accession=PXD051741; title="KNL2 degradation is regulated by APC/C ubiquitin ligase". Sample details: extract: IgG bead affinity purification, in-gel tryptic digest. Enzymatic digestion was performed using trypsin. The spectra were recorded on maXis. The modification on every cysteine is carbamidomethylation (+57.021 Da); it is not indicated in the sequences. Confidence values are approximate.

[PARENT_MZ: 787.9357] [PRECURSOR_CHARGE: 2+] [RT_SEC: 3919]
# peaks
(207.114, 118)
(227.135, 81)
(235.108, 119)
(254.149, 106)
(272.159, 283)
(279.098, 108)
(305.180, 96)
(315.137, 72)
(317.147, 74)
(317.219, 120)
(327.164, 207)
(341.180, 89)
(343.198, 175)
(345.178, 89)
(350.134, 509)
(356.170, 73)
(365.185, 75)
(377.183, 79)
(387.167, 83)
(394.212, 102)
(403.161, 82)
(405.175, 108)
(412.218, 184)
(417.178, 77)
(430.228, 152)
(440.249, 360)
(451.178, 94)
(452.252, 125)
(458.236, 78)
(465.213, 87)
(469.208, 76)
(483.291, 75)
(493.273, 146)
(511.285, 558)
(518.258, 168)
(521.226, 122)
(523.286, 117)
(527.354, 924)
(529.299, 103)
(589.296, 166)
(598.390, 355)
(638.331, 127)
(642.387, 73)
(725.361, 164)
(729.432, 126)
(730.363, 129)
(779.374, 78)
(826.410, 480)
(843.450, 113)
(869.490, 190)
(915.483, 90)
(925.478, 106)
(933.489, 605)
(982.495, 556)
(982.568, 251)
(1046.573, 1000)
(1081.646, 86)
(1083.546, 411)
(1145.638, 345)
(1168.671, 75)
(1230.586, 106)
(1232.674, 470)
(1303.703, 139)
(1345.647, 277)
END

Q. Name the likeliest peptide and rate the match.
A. SALASVIM[+15.9949]GMAPILGK [strong]; or SALASVIMGM[+15.9949]APILGK [very weak]
These differ only in where the modification sits.

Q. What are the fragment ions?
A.
317.22	y3
527.35	y5
598.39	y6
729.43	y7
933.49	y9
1046.57	y10
1145.64	y11
1232.67	y12
1303.70	y13
272.16	b3
343.20	b4
430.23	b5
529.30	b6
642.39	b7
869.49	y9-CH4SO
982.57	y10-CH4SO
1081.65	y11-CH4SO
1168.67	y12-CH4SO
254.15	b3-H2O
412.22	b5-H2O
511.29	b6-H2O

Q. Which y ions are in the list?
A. y3, y5, y6, y7, y9, y10, y11, y12 and y13.

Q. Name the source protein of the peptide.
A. Serine/threonine-protein phosphatase 2A 65 kDa regulatory subunit A alpha isoform (PP2AA1, Q38845), residues 337 to 352.

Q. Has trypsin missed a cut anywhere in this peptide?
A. The peptide contains none.

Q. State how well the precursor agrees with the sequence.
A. Using the theoretical m/z of 787.9359, one obtains an error of -0.2 ppm.